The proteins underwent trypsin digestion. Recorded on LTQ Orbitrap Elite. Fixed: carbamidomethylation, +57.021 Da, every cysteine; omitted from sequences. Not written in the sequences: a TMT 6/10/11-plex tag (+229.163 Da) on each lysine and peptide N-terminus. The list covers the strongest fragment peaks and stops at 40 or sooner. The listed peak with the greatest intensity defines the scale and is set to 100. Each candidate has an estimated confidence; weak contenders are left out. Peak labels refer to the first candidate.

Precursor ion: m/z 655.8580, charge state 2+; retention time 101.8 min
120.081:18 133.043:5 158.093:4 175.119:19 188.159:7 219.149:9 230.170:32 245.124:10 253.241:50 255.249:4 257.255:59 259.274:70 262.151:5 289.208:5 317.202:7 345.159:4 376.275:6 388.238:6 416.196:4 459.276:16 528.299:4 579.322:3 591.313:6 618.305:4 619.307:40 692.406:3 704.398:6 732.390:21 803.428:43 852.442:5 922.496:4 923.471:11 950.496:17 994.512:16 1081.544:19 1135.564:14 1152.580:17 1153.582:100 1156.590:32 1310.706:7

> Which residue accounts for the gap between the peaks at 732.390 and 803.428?
The difference is 71.038, which corresponds to alanine (A), residue mass 71.037.

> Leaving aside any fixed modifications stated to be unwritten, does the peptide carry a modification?
Nope.

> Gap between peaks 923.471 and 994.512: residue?
Here the gap is 71.041, a match for alanine (A) with its residue mass of 71.037.

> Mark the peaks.
175.12 y1+
262.15 y2+
579.32 y5+
692.41 y6+
852.44 y7+
923.47 y8+
994.51 y9+
317.20 b1+
388.24 b2+
459.28 b3+
619.31 b4+
732.39 b5+
803.43 b6+
950.50 b7+
158.09 y1-NH3+
245.12 y2-NH3+
289.21 a1+
591.31 a4+
704.40 a5+
922.50 a7+
1310.71 parent+
345.16 internal ACI
416.20 internal AACI
120.08 immonium F
133.04 immonium C(cam)
230.17 cleaved tag

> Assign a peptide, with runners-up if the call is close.
1. SAACIAFVSR - very high